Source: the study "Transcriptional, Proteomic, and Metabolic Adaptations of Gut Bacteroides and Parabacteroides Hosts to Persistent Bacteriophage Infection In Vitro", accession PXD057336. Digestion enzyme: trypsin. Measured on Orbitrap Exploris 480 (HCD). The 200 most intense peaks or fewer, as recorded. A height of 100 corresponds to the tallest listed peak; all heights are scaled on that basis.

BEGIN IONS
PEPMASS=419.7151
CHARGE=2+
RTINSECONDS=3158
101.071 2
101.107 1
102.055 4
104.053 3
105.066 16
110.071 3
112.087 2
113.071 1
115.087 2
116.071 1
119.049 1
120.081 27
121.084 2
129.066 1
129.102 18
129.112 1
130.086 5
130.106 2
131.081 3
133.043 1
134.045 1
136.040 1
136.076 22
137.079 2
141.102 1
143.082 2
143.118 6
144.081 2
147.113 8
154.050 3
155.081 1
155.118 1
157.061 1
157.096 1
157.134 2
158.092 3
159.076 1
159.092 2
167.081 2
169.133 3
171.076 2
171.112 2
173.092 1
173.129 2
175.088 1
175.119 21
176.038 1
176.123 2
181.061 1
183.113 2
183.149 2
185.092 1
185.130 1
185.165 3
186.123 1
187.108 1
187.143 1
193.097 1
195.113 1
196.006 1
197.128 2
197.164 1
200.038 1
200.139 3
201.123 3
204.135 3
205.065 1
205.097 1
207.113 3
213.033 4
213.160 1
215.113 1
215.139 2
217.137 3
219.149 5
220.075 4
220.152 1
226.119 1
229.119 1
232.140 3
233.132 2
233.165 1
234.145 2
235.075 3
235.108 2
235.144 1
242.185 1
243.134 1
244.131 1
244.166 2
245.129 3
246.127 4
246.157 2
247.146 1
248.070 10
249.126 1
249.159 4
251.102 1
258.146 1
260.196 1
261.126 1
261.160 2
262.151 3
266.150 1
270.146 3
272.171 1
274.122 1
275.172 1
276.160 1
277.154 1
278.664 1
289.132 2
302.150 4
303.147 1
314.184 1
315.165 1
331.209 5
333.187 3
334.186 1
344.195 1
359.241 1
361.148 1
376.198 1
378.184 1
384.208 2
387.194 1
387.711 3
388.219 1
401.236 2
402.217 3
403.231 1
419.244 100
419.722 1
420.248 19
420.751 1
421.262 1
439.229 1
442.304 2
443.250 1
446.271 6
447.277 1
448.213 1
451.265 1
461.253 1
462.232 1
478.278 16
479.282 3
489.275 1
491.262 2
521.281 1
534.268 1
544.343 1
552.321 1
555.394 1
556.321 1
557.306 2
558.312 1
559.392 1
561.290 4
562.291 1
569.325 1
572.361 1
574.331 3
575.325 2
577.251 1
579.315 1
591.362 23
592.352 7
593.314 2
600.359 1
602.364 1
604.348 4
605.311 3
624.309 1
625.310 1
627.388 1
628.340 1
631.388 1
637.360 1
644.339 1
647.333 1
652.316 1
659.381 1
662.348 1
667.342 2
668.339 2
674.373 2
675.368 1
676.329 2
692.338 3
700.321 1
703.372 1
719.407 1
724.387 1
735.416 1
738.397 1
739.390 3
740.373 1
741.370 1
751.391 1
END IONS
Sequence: SC(+57.02)LFVGR - 0.99
Mods: carbamidomethylation on C2; Elemental formula: C36H59N11O10S; Precursor error: -1.3 ppm; Matched intensity: 22%; Stretches of unproven order: none
Annotated peaks:
  120.081 F immonium
  591.362 y5
  175.119 y1
  478.278 y4
  248.070 b2
  331.209 y3
  220.075 a2
  479.282 y4 M+1
  158.092 y1-NH3
  232.140 y2
  574.331 y5-NH3
  121.084 F immonium M+1
  176.123 y1 M+1
  112.087 R-NH3 immonium
  751.391 y6
  215.113 y2-NH3
  314.184 y3-NH3
  376.198 y6++
  133.043 C(cam) immonium
  461.253 y4-NH3
  129.112 R immonium
Further peaks fit a co-eluting peptide: KITVLEQSLAR, charge 3, m/z 419.92; its peaks: b2 242.185, y2 246.157, y3 359.241, b4 442.304, y4 446.271, y6 703.372